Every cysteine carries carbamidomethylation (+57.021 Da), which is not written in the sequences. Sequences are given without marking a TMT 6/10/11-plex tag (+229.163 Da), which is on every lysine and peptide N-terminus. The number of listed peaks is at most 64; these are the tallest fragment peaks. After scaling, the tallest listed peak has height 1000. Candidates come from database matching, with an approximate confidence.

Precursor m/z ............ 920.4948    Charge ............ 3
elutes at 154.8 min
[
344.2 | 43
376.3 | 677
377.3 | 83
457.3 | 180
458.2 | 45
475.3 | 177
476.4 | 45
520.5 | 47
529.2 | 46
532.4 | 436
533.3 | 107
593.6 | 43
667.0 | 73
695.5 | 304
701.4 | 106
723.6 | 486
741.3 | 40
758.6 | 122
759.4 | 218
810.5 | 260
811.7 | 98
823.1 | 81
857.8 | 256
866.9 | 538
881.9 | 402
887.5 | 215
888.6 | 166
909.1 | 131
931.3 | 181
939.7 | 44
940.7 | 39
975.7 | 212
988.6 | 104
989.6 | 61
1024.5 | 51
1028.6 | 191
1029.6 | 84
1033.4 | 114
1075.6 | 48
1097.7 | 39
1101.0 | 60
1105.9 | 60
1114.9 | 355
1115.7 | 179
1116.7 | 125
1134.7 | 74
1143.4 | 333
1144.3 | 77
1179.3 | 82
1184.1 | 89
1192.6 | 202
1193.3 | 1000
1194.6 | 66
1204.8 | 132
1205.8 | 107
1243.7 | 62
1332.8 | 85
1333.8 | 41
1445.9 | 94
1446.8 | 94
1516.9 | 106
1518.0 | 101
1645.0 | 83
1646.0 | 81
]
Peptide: NLPFSVTSEQLAQSFADYGVK [confident, 99%]
Modifications: only the fixed ones
Formula: C120[13C]8H197N27[15N]2O38
Monoisotopic mass: 2758.4583 Da
Precursor error: +1.5 ppm
Explained intensity: 69%
Protein match: Glycine-rich RNA binding protein (PAPYR_9071, A0ABQ8U990)
Taxon: Paratrimastix pyriformis
Observed mass: 2758.463 Da
Specificity: one end was not made by the enzyme
Residues whose order the peaks leave open: P3-F4, S5-V6, F15-A16
Peak labels: b1 (344.2), y1 (376.3), y1 iso1 (377.3), b2 (457.3), b2 iso1 (458.2), y2 (475.3), y2 iso1 (476.4), y3 (532.4), y3 iso1 (533.3), b10++ (667.0), y4 (695.5), b4 (701.4), b11++ (723.6), b12++ (759.4), y5 (810.5), y5 iso1 (811.7), b13++ (823.1), b14++ (866.9), b6 (887.5), b15-H2O++ (931.3), b16++ (975.7), b7 (988.6), b7 iso1 (989.6), y7 (1028.6), y7 iso1 (1029.6), b17++ (1033.4), b8 (1075.6), y8-H2O (1097.7), b18++ (1114.9), b19++ (1143.4), b20++ (1192.6), b9 (1204.8), b9 iso1 (1205.8), y9 (1243.7), b10 (1332.8), b10 iso1 (1333.8), b11 (1445.9), b11 iso1 (1446.8), b12 (1516.9), b12 iso1 (1518.0), b13 (1645.0), b13 iso1 (1646.0)

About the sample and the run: Sample origin: Paratrimastix pyriformis. Experimental condition: material: cells; tmt channels: differential centrifugation subcellular fractions (LOPIT). The proteins underwent trypsin digestion. Spectra from Orbitrap Fusion, fragmentation method CID. Fragment masses are of low resolution, good to about 0.5 m/z.